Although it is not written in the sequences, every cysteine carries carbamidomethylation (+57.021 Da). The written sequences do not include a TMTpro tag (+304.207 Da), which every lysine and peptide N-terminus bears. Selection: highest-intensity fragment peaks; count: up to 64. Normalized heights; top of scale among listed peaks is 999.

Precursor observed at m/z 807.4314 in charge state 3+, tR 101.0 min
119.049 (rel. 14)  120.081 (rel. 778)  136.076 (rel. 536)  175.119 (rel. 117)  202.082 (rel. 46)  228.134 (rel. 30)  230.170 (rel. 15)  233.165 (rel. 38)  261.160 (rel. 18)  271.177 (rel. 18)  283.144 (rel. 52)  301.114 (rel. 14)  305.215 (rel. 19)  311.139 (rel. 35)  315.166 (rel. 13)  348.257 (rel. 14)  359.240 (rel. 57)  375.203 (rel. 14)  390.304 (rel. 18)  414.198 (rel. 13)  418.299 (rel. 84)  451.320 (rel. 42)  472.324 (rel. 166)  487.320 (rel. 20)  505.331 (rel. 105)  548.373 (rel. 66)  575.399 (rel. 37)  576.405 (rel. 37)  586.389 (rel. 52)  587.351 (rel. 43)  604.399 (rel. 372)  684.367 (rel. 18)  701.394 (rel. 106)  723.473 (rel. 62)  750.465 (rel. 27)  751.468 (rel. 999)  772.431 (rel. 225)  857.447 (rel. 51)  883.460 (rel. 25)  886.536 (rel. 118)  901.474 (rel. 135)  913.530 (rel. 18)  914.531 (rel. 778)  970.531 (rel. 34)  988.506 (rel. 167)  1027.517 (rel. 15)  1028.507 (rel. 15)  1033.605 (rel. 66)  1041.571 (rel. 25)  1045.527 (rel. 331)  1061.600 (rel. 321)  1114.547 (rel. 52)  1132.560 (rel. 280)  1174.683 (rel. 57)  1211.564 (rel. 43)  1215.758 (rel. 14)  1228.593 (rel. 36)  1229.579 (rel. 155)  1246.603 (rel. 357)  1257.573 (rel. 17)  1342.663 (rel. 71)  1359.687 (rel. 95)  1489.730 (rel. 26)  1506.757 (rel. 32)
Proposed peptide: LSVFYFLNSGSEANDLALR
Chance of being right: 0.99
PTMs: only the fixed ones
Formula: C104[13C]7H171N25[15N]2O33
Precursor error: +0.6 ppm
Cleavages seen: 17 of 18
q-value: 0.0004
Residues the ladder does not order: A17-L18
Fragment assignments:
m/z 175.119: y1
m/z 359.240: y3
m/z 472.324: y4
m/z 587.351: y5
m/z 701.394: y6
m/z 772.431: y7
m/z 901.474: y8
m/z 988.506: y9
m/z 1045.527: y10
m/z 1132.560: y11
m/z 1246.603: y12
m/z 1359.687: y13
m/z 1506.757: y14
m/z 418.299: b1
m/z 505.331: b2
m/z 604.399: b3
m/z 751.468: b4
m/z 914.531: b5
m/z 1061.600: b6
m/z 1174.683: b7
m/z 271.177: y2-NH3
m/z 684.367: y6-NH3
m/z 883.460: y8-H2O
m/z 1027.517: y10-H2O
m/z 1028.507: y10-NH3
m/z 1114.547: y11-H2O
m/z 1228.593: y12-H2O
m/z 1229.579: y12-NH3
m/z 1342.663: y13-NH3
m/z 1489.730: y14-NH3
m/z 487.320: b2-H2O
m/z 586.389: b3-H2O
m/z 390.304: a1
m/z 576.405: a3
m/z 723.473: a4
m/z 886.536: a5
m/z 1033.605: a6
m/z 202.082: int NS
m/z 228.134: int LN
m/z 233.165: int FL-CO
m/z 261.160: int FL
m/z 283.144: int FY-CO
m/z 301.114: int AND
m/z 311.139: int FY
m/z 315.166: int LNS
m/z 375.203: int FLN
m/z 414.198: int ANDL
m/z 120.081: imm. F
m/z 136.076: imm. Y
m/z 305.215: whole tag

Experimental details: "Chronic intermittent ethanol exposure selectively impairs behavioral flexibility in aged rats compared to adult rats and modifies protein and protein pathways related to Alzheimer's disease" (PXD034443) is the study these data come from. This one is from Rattus norvegicus. Recorded for this sample: material: hippocampus; time: young adult (8 weeks old at start); tmt mix: ethanol gavage and water gavage rats; fraction: 20. Digest: trypsin. Acquisition was done on Q Exactive HF.